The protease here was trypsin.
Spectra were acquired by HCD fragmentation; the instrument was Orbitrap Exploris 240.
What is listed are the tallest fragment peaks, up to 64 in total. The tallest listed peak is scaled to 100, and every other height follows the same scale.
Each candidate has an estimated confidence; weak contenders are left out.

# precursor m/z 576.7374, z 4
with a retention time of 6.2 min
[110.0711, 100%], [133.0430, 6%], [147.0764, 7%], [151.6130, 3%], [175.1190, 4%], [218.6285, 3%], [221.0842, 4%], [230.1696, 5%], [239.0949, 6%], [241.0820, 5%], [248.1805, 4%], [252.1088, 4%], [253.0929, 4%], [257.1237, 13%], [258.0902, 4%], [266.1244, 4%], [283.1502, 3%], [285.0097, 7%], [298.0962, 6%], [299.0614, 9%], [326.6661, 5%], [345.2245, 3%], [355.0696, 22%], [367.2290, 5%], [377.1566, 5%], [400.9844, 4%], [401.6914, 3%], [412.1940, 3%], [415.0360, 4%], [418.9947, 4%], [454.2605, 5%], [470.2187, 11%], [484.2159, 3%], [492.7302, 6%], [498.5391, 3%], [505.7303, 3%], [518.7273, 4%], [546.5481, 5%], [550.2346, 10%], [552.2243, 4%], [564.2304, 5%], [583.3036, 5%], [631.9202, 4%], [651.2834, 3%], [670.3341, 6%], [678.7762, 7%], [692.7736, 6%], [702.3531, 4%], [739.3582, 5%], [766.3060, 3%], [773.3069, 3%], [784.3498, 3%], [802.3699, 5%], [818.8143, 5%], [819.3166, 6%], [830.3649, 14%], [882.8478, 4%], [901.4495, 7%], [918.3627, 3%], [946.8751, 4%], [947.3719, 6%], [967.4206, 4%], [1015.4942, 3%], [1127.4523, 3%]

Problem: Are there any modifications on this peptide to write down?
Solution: Yes. Modification list: a TMT 6/10/11-plex tag on the N-terminus, carbamidomethylation on C5, carbamidomethylation on C7 and carbamidomethylation on C9.

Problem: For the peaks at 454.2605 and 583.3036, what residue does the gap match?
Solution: The distance between the peaks is 129.0431, which fits the residue mass of glutamate (E), 129.0426.

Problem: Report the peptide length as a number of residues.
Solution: Its length is 17 residues.

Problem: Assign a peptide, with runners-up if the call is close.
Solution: [TMT6plex]-HSESC[Carbamidomethyl]HC[Carbamidomethyl]PC[Carbamidomethyl]HDQAGHQQ (99%)

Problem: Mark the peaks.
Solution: {"147.0764": "y1", "412.1940": "y3", "367.2290": "b1", "454.2605": "b2", "583.3036": "b3", "670.3341": "b4", "830.3649": "b5", "967.4206": "b6", "484.2159": "b6^2", "1127.4523": "b7", "564.2304": "b7^2", "692.7736": "b9^2", "818.8143": "b11^2", "882.8478": "b12^2", "918.3627": "b13^2", "946.8751": "b14^2", "257.1237": "y2-H2O", "651.2834": "y6-NH3", "766.3060": "y7-NH3", "218.6285": "b2-H2O^2", "283.1502": "b3-H2O^2", "326.6661": "b4-H2O^2", "802.3699": "a5", "253.0929": "internal-HD", "258.0902": "internal-C[Carbamidomethyl]P", "266.1244": "internal-HQ", "298.0962": "internal-C[Carbamidomethyl]H", "110.0711": "imm H", "133.0430": "imm C(cam)", "230.1696": "whole tag", "819.3166": "b11^2 iso1", "947.3719": "b14^2 iso1"}

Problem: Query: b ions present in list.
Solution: b1, b2, b3, b4, b5, b6, b7, b9, b11, b12, b13 and b14.

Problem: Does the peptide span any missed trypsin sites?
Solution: Zero missed sites.

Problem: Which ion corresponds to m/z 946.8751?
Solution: m/z 946.8751: b14^2, the first 14 residues (HSESCHCPCHDQAG), charge 2+.

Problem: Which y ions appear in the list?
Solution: y1 and y3.